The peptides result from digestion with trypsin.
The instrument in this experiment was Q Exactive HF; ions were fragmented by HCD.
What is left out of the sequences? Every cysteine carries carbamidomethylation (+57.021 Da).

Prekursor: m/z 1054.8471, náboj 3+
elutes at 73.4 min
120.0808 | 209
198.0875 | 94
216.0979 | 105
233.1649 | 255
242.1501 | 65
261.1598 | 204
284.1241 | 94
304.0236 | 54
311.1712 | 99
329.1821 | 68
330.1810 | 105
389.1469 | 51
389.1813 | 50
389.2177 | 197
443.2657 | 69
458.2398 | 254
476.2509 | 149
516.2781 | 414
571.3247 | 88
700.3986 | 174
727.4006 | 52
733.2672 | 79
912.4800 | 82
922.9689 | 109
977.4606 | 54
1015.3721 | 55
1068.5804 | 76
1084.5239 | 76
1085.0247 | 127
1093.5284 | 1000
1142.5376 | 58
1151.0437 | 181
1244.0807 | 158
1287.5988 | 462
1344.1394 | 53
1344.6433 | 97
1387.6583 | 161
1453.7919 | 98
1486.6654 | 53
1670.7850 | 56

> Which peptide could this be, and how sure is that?
FLQSISWDPEDFEDAWKRPDALPGQSK
Probability correct: 99%

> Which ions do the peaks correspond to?
* 516.2781 = y5
* 700.3986 = y7
* 912.4800 = y9
* 1068.5804 = y10
* 1453.7919 = y13
* 727.4006 = y13 2+
* 922.9689 = y16 2+
* 1093.5284 = y19 2+
* 1151.0437 = y20 2+
* 1244.0807 = y21 2+
* 1287.5988 = y22 2+
* 1344.1394 = y23 2+
* 1387.6583 = y24 2+
* 261.1598 = b2
* 389.2177 = b3
* 476.2509 = b4
* 1084.5239 = y19-H2O 2+
* 1085.0247 = y19-NH3 2+
* 1142.5376 = y20-NH3 2+
* 458.2398 = b4-H2O
* 571.3247 = b5-H2O
* 233.1649 = a2
* 198.0875 = int(QS-H2O)
* 216.0979 = int(QS)
* 242.1501 = int(LQ)
* 284.1241 = int(PDA)
* 311.1712 = int(LQS-H2O)
* 329.1821 = int(LQS)
* 389.1469 = int(SWD)
* 733.2672 = int(PEDFED)
* 120.0808 = imm F
* 1344.6433 = y23 2+ 13C

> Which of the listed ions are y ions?
y5, y7, y9, y10, y13, y16, y19, y20, y21, y22, y23 and y24.

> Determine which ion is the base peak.
The ion y19 2+ gives the peak at m/z 1093.5284; it corresponds to the last 19 residues (PEDFEDAWKRPDALPGQSK), charge 2+.

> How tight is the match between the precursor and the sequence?
Calculation gives m/z 1054.8438, hence an error of +3.2 ppm.